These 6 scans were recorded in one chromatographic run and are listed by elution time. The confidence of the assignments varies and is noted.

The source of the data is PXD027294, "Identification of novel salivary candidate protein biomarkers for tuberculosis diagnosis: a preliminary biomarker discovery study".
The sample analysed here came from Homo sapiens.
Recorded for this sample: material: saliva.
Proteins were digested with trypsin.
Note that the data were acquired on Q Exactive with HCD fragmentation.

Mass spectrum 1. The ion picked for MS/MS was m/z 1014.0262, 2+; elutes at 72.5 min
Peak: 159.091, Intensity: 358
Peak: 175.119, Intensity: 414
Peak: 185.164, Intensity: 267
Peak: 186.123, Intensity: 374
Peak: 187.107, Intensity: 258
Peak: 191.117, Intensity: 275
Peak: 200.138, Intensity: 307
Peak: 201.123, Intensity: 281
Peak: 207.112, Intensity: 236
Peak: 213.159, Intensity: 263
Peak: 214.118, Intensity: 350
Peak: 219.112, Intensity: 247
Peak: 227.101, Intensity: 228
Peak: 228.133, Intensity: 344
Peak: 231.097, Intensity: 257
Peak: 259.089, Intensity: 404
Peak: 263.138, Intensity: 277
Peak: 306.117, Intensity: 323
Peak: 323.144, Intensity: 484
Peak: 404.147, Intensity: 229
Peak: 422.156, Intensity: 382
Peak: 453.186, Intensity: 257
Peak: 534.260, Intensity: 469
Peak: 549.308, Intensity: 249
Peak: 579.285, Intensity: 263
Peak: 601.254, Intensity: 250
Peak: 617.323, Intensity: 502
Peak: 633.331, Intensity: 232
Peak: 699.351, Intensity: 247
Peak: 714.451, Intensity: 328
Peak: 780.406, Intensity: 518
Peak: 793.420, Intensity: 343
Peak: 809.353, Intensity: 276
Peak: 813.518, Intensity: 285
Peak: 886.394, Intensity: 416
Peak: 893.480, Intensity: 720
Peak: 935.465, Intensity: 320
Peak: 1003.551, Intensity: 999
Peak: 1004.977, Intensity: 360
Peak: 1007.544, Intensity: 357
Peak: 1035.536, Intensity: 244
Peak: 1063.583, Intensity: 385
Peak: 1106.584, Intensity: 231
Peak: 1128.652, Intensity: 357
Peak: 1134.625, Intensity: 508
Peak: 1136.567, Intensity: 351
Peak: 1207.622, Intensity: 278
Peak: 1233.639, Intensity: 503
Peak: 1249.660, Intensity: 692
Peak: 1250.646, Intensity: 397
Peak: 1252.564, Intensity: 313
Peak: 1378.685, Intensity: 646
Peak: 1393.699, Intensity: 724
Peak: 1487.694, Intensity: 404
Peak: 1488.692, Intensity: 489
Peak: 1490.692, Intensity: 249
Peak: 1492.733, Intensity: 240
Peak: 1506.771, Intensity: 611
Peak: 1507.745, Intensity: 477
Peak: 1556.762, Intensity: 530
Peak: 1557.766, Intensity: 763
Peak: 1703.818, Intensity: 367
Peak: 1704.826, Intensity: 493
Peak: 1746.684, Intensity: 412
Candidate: AYGGFSSTQDTVVALQALAK (toss-up)
Observed mass: 2026.038 Da
Annotation:
y7 714.451
y8 +V 813.518
y11 +DTV 1128.652
y2-H2O 200.138
y2-NH3 201.123
a2 207.112

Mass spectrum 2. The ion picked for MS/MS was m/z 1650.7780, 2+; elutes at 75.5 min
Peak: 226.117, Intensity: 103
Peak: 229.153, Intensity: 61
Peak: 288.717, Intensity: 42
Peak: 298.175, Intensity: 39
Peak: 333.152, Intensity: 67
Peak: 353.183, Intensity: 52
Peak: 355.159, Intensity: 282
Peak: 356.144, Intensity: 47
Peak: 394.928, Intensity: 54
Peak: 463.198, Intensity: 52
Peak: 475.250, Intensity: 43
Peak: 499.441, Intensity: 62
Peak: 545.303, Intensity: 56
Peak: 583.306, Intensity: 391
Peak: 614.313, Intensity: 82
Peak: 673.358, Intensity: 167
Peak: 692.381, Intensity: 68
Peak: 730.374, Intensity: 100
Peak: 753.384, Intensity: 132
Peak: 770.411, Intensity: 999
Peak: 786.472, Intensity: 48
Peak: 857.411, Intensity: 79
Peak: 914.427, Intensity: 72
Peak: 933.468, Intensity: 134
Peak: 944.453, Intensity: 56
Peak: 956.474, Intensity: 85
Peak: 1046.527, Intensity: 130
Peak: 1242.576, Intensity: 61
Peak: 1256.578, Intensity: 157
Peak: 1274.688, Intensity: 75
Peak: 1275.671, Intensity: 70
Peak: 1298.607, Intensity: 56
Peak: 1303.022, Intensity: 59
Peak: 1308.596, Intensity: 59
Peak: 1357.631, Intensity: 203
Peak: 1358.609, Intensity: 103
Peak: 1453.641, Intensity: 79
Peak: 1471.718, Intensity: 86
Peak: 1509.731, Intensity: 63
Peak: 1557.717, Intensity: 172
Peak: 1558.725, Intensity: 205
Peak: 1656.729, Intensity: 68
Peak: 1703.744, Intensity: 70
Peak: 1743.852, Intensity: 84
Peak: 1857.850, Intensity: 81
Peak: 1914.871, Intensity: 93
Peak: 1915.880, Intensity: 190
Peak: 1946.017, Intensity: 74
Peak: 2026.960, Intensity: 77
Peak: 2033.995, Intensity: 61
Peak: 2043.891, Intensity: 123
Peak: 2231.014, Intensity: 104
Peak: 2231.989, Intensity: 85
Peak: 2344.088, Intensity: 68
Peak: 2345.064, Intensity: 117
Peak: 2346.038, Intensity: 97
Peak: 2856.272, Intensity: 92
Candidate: SPIFGPEEVNSVEGN[+0.9840]SVSITC[+57.0215]YYPPTSVNR (likely)
Observed mass: 3299.541 Da
Annotation:
y6 673.358
y7 +P 770.411
y8 +Y 933.468
y10 +C[+57.0215]Y 1256.578
y11 +T 1357.631
y15 1743.852
y17 +GN[+0.9840] 1915.880
y20 +SVE 2231.014
y21 +N 2345.064
y26 2856.272
y28++ +IF 1558.725
b3 +SPI 298.175
b8 857.411
b9 +V 956.474
b15 1557.717
y7-NH3 753.384
b20-H2O 2026.960
int(PEE) 356.144

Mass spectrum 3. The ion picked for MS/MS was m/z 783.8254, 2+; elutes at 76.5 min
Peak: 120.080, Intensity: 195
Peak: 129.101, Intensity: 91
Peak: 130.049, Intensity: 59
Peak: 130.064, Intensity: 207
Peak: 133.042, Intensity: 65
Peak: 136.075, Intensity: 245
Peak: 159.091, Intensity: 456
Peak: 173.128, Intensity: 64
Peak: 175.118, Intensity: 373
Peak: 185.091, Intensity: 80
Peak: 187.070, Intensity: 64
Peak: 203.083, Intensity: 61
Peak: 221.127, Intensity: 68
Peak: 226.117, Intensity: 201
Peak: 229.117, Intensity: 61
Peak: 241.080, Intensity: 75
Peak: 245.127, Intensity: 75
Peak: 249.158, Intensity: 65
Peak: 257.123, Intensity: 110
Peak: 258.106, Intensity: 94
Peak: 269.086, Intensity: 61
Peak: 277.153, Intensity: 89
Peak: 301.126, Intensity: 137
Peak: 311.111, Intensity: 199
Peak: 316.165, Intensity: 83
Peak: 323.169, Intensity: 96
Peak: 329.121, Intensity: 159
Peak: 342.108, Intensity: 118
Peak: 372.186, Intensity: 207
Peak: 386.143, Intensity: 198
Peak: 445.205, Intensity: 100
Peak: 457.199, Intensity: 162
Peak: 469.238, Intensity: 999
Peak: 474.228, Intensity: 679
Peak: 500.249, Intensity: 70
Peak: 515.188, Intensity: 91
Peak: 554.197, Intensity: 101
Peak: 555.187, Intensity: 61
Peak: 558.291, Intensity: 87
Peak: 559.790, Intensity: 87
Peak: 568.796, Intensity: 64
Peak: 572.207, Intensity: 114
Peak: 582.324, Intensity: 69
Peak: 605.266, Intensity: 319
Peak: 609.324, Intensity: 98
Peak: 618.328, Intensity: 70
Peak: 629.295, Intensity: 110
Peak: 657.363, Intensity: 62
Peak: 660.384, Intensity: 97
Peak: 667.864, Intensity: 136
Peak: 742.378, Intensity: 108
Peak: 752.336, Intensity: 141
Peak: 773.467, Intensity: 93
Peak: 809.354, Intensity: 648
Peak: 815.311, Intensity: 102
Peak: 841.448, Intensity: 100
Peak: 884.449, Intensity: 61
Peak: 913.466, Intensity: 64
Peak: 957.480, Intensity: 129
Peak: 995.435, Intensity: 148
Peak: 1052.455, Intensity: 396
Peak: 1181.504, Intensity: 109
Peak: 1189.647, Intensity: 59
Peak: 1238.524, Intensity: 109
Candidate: [+27.9949]-NWGEGWGFMPSDR (very likely)
PTMs: formylation on the N-terminus
Explained intensity: 51%
Observed mass: 1565.636 Da
Annotation:
y1 +R 175.118
y4 +PSD 474.228
y5 +M 605.266
y6 +F 752.336
y7 +G 809.354
y8 +W 995.435
y9 +G 1052.455
y10 +E 1181.504
y11 +G 1238.524
b2 +[+27.9949]-NW 329.121
b3 +G 386.143
b4 +E 515.188
b5 +G 572.207
b7 +WG 815.311
y4-NH3 457.199
b2-H2O 311.111
b5-H2O 554.197
b5-NH3 555.187
a2 301.126
int(PS) 185.091
int(GE) 187.070
immonium F 120.080
immonium W 159.091

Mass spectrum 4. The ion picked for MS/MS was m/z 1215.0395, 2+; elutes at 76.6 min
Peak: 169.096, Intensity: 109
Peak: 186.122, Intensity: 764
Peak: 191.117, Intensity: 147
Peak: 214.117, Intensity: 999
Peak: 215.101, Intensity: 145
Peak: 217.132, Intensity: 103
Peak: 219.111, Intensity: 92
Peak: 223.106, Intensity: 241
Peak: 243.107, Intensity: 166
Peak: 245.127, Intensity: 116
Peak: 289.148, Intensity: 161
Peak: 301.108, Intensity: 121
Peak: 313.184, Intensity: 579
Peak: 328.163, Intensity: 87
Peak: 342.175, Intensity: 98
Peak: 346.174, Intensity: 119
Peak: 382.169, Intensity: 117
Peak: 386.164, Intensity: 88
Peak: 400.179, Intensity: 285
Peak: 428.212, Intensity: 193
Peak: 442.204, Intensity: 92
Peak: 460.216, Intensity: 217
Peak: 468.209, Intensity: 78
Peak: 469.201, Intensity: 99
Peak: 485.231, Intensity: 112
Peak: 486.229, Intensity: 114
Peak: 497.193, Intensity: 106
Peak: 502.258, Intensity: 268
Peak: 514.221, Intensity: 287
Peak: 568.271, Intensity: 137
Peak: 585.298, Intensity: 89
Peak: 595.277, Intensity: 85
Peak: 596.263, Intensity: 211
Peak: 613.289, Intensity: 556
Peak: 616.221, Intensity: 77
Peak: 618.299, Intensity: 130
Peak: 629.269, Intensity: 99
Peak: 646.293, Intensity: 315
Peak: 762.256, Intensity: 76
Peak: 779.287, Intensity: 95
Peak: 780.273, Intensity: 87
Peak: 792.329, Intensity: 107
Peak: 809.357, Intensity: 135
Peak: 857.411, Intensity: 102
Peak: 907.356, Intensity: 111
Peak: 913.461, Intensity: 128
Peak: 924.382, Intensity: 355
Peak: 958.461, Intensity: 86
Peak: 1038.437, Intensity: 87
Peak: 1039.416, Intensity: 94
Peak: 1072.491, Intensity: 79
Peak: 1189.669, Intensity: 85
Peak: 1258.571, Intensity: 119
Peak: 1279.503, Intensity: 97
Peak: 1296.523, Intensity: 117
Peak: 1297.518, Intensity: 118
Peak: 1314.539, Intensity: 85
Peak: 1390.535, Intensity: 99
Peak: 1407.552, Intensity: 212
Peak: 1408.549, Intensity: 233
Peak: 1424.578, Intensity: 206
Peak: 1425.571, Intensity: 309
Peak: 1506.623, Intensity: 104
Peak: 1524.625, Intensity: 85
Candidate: NVVDGQPFTNWYDNGSNQVAFG (very likely)
PTMs: none
Explained intensity: 49%
Observed mass: 2428.064 Da
Annotation:
y2 +FG 223.106
b2 +NV 214.117
b3 +V 313.184
b4 +D 428.212
b5 +G 485.231
b6 +Q 613.289
b8 +PF 857.411
b9 +T 958.461
b10 +N 1072.491
b11 +W 1258.571
b5-NH3 468.209
b6-H2O 595.277
b6-NH3 596.263
a2 186.122
a6 585.298
int(PFT-H2O) 328.163
int(NQV) 342.175
int(PFT) 346.174
int(VDGQ) 400.179
int(PFTN) 460.216
int(PFTNW) 646.293
int(PFTNWY) 809.357

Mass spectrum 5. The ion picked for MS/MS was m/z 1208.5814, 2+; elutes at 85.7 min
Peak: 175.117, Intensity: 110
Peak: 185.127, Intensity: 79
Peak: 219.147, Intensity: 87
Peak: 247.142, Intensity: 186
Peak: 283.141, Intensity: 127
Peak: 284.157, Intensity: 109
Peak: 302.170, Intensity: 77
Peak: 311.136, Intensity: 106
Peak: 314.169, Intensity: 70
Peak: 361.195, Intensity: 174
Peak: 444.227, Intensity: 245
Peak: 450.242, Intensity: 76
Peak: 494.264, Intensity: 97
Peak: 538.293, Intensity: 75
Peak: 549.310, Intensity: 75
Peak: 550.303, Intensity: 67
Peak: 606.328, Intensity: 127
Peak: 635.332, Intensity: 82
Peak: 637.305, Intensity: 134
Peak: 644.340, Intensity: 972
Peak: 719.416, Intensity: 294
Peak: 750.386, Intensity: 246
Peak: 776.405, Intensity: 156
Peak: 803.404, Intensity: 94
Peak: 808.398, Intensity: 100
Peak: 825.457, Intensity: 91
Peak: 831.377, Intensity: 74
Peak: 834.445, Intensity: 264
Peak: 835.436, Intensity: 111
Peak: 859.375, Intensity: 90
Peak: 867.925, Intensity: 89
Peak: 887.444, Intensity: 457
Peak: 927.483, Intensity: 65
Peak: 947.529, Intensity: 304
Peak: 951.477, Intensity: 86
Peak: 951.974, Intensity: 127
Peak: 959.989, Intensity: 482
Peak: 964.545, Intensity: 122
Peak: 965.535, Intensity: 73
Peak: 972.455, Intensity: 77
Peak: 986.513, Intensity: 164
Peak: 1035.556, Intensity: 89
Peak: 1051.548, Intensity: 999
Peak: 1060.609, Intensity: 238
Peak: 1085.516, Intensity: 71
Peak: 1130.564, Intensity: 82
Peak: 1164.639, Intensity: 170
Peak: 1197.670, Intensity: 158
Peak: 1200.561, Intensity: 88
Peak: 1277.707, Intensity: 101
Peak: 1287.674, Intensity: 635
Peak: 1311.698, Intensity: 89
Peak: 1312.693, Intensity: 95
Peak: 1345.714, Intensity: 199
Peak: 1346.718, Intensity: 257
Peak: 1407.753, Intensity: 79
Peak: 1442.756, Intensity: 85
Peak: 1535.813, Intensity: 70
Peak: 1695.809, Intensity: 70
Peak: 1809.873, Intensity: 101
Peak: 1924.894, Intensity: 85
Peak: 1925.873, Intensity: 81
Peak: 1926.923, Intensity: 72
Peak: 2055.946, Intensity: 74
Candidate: VFIMDNC[+57.0215]EELIPEYLNFIR as its M+1 isotope (very likely)
PTMs: carbamidomethylation on C7
Explained intensity: 21%
Observed mass: 2415.148 Da (M+1 peak)
Annotation:
y1 +R 175.117
y4 +NFI 549.310
y6 +YL 825.457
y8 +PE 1051.548
y9 +I 1164.639
y10 +L 1277.707
y12 +EE 1535.813
y13 +C[+57.0215] 1695.809
y14 +N 1809.873
y15 +D 1924.894
y16 +M 2055.946
b2 +VF 247.142
a2 219.147

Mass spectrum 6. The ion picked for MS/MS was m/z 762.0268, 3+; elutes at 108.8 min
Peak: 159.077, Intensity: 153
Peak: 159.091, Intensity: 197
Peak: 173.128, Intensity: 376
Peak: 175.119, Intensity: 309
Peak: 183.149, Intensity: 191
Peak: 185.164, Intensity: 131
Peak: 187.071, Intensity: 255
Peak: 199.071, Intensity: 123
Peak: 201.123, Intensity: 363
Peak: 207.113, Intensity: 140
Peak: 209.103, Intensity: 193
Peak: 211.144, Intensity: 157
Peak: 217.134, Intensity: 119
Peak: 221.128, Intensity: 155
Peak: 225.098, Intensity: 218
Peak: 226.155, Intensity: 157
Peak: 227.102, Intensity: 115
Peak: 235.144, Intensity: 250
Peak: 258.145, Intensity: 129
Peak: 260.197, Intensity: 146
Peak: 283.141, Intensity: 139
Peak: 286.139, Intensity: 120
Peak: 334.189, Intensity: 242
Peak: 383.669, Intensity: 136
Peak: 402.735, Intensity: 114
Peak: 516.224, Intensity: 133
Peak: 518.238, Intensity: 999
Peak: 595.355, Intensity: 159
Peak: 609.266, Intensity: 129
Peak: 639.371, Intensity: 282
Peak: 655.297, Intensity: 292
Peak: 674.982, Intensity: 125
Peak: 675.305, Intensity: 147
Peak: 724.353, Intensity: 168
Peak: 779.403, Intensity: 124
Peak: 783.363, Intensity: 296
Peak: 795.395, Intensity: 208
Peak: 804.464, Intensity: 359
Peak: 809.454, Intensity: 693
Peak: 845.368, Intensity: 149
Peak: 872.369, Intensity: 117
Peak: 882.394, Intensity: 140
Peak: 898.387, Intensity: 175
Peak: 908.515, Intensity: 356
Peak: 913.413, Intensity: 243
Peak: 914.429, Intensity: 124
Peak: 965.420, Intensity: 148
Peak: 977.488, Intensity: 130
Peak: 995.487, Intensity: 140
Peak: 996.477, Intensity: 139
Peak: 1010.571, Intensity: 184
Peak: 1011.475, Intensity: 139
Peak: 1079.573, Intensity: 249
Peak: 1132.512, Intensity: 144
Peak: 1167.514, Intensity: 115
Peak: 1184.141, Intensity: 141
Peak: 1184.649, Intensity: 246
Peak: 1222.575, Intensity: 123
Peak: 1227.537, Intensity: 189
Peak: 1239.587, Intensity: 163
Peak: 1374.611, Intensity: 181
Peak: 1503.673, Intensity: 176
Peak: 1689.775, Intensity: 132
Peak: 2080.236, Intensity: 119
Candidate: VYPVHWQFSELDQHPMDR (near certain)
PTMs: none
Explained intensity: 30%
Observed mass: 2283.059 Da
Annotation:
y1 +R 175.119
y4 +PMD 518.238
y5 +H 655.297
y6 +Q 783.363
y7 +D 898.387
y8 +L 1011.475
y10 +SE 1227.537
y11 +F 1374.611
y14++ +HWQ 913.413
y6-NH3++ 383.669
a2 235.144
int(PVH) 334.189
int(PVHWQF) 795.395
immonium W 159.091